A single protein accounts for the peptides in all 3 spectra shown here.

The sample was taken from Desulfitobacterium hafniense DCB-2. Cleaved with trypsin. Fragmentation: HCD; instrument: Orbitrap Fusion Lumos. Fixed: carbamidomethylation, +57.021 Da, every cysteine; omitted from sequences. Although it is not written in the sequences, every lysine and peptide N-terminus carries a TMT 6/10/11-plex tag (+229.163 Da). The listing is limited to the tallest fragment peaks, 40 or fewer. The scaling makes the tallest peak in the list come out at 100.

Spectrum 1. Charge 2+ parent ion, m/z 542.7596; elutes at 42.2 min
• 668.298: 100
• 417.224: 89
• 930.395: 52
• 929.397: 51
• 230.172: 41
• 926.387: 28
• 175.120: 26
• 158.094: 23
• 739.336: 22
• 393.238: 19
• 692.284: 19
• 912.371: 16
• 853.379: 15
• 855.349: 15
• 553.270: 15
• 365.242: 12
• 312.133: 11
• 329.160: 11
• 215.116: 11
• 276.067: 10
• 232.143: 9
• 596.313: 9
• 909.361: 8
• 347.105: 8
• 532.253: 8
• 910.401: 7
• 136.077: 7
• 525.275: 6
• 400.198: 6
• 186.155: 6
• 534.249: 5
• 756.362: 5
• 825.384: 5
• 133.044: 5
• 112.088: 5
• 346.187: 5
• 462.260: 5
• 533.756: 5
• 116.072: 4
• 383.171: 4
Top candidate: YCDANGR (99%)
Marked peaks: imm R-17 (112.088) | imm C(cam) (133.044) | imm Y (136.077) | y1-17 (158.094) | y1 (175.120) | y2-17 (215.116) | whole tag (230.172) | y2 (232.143) | int(CD) (276.067) | y3-17 (329.160) | y3 (346.187) | int(CDA) (347.105) | a1 (365.242) | b1 (393.238) | y4-17 (400.198) | y4 (417.224) | a2 (525.275) | y5 (532.253) | precursor-18^2 (533.756) | precursor-17^2 (534.249) | b2 (553.270) | b3 (668.298) | y6 (692.284) | b4 (739.336) | a5 (825.384) | b5 (853.379) | b6 (910.401)

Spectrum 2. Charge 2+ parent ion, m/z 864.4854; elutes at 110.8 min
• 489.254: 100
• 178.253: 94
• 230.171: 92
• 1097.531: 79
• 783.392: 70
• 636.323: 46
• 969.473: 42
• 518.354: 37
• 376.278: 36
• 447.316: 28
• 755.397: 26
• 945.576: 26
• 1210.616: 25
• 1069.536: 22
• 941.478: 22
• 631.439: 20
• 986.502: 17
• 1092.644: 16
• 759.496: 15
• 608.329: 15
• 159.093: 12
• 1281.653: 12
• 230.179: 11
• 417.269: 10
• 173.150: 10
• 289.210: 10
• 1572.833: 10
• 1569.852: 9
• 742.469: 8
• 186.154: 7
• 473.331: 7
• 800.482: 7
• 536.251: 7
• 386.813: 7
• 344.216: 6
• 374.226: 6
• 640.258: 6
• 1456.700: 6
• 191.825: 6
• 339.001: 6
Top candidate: SGDFFWQIAAK (99%)
Marked peaks: imm W (159.093) | whole tag (230.171) | a1 (289.210) | b2 (374.226) | y1 (376.278) | y2 (447.316) | b3 (489.254) | y3 (518.354) | a4 (608.329) | y4 (631.439) | b4 (636.323) | y5-17 (742.469) | a5 (755.397) | y5 (759.496) | b5 (783.392) | a6 (941.478) | y6 (945.576) | b6 (969.473) | a7 (1069.536) | y7 (1092.644) | b7 (1097.531) | b8 (1210.616) | b9 (1281.653)

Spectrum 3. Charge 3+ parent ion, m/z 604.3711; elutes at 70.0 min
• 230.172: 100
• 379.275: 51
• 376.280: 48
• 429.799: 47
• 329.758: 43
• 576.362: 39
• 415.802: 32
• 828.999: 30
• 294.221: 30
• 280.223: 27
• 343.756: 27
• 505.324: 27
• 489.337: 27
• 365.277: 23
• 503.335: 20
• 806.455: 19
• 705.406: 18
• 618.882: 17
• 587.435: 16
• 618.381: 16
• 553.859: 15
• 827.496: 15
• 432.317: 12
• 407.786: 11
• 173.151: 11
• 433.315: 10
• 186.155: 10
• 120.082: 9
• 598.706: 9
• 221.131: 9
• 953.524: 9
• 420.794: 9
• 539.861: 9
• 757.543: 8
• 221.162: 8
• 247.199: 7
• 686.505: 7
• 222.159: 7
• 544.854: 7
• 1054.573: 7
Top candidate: KVATFTEAEK (99%)
Marked peaks: imm F (120.082) | whole tag (230.172) | b1^2 (294.221) | b2^2 (343.756) | y1 (376.280) | b3^2 (379.275) | b4-18^2 (420.794) | b4^2 (429.799) | b5^2 (503.335) | y2 (505.324) | b6-18^2 (544.854) | b6^2 (553.859) | y3 (576.362) | b1 (587.435) | b7^2 (618.381) | b7^2 iso1 (618.882) | b2 (686.505) | y4 (705.406) | b3 (757.543) | y5 (806.455) | y6 (953.524) | y7 (1054.573)

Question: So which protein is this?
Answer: Peptidoglycan-binding LysM (Dhaf_2242, B8FSR2).

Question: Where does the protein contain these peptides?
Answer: SGDFFWQIAAK (74-84), YCDANGR (266-272), KVATFTEAEK (289-298).

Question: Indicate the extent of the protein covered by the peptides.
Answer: In residues: 28 of 334, or 8%.